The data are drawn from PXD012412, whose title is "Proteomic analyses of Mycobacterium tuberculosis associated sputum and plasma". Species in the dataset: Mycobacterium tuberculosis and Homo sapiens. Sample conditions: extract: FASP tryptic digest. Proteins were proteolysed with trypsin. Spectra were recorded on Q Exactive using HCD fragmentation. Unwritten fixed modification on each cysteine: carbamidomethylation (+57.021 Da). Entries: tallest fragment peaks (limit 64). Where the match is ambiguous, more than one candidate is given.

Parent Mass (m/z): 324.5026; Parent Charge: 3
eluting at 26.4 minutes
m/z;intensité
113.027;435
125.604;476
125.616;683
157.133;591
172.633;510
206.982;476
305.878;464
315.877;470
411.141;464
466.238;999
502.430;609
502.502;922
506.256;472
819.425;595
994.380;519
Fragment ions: none
Proposed peptide: not identified